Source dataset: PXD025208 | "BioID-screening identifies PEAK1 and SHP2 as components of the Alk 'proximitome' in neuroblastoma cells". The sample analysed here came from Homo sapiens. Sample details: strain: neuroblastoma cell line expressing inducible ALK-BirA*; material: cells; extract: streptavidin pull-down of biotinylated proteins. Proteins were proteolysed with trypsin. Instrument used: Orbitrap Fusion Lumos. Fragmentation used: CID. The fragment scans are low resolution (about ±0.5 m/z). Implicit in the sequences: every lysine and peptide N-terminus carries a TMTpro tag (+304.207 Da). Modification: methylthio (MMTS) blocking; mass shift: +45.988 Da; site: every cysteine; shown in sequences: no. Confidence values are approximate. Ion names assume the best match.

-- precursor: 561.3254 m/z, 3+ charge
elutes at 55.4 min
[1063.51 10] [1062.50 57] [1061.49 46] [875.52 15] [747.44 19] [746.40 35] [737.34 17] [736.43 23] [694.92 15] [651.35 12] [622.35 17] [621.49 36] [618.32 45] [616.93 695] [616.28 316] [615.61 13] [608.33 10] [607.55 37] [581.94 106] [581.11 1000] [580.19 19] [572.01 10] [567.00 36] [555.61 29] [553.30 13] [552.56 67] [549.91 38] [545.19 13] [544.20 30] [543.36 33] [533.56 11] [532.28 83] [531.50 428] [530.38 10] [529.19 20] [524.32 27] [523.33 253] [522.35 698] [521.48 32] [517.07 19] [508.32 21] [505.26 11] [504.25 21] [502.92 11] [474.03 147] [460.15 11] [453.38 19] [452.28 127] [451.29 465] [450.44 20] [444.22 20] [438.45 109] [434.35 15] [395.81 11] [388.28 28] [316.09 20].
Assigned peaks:
- 451.29: y1 +K
- 522.35: y2 +A
- 621.49: y3 +V
- 736.43: y4 +D
- 618.32: b3 +EAL
- 746.40: b4 +Q
- 438.45: b5 2+ +E
- 474.03: b6 2+ +A
- 1061.49: b7 +D
- 531.50: b7 2+
- 581.11: b8 2+ +V
- 616.28: b9 2+ +A
- 504.25: y2-H2O
- 452.28: y1 13C
- 523.33: y2 13C
- 622.35: y3 13C
- 747.44: b4 13C
Match: EALQEADVAK
Reliability: very strong
Lower-ranked matches: none close
Formula: C61[13C]14H126N14[15N]4O24
Calculated mass: 1680.9543 Da
Precursor error: +0.0 ppm
Explained intensity: 69%
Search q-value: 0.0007
From protein: Disks large homolog 5 (DLG5, Q8TDM6)
Protein's organism: Homo sapiens
Observed mass: 1680.954 Da
Residues whose order the peaks leave open: E1-L3